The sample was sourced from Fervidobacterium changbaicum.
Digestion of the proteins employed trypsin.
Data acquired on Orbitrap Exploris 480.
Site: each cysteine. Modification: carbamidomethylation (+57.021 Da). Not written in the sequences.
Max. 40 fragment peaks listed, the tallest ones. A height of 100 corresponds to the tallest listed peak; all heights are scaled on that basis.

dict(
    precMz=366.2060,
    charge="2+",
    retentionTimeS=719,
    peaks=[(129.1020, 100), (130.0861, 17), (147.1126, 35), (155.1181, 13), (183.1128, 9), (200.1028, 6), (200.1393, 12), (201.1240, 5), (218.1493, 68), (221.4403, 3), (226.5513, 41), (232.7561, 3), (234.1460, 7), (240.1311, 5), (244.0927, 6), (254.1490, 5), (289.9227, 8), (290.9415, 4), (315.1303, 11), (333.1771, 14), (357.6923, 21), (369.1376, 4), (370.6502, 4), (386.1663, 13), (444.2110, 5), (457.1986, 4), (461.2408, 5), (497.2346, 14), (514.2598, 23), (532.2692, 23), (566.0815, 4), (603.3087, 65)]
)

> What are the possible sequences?
KAAQDAK
Estimated confidence: almost certain, 99%

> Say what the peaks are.
y1-H2O 129.1020
y1-NH3 130.0861
y1 147.1126
b2-NH3 183.1128
internal AQ 200.1028
b2 200.1393
y2-NH3 201.1240
y2 218.1493
internal QD 244.0927
b3-NH3 254.1490
internal AQD 315.1303
y3 333.1771
prec-NH3++ 357.6923
internal AAQD 386.1663
y4-NH3 444.2110
b5-NH3 497.2346
b5 514.2598
y5 532.2692
y6 603.3087

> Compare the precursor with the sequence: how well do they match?
The computed m/z is 366.2060; the error is therefore +0.1 ppm.

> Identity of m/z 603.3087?
Identity of m/z 603.3087: y6 - the last 6 residues (AAQDAK), charge 1+.

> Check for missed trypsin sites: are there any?
The enzyme failed to cut after K1, giving a count of 1.

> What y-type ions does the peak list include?
y1, y2, y3, y5 and y6.